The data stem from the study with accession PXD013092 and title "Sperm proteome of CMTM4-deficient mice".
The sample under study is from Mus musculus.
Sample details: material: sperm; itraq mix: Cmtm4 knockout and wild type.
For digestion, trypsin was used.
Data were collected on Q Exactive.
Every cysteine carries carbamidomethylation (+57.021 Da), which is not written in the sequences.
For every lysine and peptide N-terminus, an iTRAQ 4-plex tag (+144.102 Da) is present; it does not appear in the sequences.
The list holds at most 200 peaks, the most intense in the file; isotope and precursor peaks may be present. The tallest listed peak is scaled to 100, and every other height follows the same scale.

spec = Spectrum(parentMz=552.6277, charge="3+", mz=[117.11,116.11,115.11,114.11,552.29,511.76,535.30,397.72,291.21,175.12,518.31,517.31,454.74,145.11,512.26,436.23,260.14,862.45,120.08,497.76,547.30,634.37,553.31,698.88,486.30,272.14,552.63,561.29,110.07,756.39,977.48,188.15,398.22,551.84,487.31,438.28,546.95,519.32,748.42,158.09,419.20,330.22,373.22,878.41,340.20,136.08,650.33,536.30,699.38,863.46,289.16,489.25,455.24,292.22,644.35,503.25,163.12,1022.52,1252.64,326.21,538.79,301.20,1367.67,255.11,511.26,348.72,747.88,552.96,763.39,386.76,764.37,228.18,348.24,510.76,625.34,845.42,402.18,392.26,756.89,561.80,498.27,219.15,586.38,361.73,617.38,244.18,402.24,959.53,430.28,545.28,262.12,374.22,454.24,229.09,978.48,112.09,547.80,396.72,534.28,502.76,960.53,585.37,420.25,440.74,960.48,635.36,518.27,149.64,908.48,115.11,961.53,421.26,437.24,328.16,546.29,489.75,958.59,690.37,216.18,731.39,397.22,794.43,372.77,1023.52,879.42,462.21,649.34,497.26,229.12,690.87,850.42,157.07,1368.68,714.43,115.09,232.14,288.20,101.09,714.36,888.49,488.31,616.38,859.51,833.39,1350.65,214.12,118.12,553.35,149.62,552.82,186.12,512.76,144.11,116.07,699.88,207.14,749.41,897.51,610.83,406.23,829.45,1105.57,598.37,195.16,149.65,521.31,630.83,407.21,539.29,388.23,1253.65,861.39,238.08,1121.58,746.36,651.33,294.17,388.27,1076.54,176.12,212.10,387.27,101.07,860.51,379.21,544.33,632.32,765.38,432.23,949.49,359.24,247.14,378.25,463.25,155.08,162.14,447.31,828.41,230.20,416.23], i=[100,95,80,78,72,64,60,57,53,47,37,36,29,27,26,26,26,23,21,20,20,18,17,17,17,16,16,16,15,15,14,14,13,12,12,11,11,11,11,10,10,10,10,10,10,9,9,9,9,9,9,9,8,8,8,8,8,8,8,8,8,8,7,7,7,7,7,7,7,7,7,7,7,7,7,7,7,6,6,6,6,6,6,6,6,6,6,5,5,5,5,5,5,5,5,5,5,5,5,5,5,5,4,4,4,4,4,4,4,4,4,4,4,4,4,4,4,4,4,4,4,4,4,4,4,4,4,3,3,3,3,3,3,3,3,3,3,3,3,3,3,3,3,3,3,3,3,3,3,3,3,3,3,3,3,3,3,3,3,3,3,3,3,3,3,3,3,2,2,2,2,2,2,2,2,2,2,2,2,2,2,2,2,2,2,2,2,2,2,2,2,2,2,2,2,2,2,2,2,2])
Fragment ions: 117.11 (tag reporter); 116.11 (tag reporter); 115.11 (tag reporter); 114.11 (tag reporter); 511.76 (b6++); 535.30 (y4); 397.72 (b4++); 175.12 (y1); 454.74 (b5++); 145.11 (tag ion); 512.26 (b6++ M+1); 436.23 (y3); 260.14 (b1); 862.45 (y7); 120.08 (Imm-F); 634.37 (y5); 698.88 (y10++); 272.14 (y2-NH3); 552.63 (precursor+++); 561.29 (b7++); 977.48 (y8); 398.22 (b4++ M+1); 546.95 (precursor-NH3+++); 748.42 (y6); 158.09 (y1-NH3); 419.20 (y3-NH3); 340.20 (b3++); 536.30 (y4 M+1); 699.38 (y10++ M+1); 863.46 (y7 M+1); 289.16 (y2); 489.25 (y8++); 455.24 (b5++ M+1); 503.25 (b6-NH3++); 1022.52 (b6); 552.96 (precursor+++ M+1); 625.34 (y9++); 845.42 (y7-NH3); 561.80 (b7++ M+1); 219.15 (internal VF-CO); 262.12 (internal FN); 229.09 (internal NN); 978.48 (y8 M+1); 112.09 (Imm-R-NH3); 502.76 (b6-H2O++); 518.27 (y4-NH3); 908.48 (b5); 115.11 (tag reporter); 437.24 (y3 M+1); 328.16 (internal NNV); 489.75 (y8++ M+1); 690.37 (y10-NH3++); 731.39 (y6-NH3); 794.43 (b4); 1023.52 (b6 M+1); 649.34 (internal FKDN); 690.87 (y10-NH3++ M+1); 232.14 (a1); 214.12 (internal NV); 118.12 (tag reporter M+1); 186.12 (internal NV-CO); 512.76 (b6++ M+2); 699.88 (y10++ M+2); 749.41 (y6 M+1); 610.83 (b8++); 407.21 (b2); 388.23 (internal KD); 1121.58 (b7); 176.12 (y1 M+1); 379.21 (a2); 247.14 (internal VF)
Best hit: DFKDNNVVFNR [high]
Mods: only the fixed ones
Precursor error: -3.5 ppm
Bonds covered: 10 of 10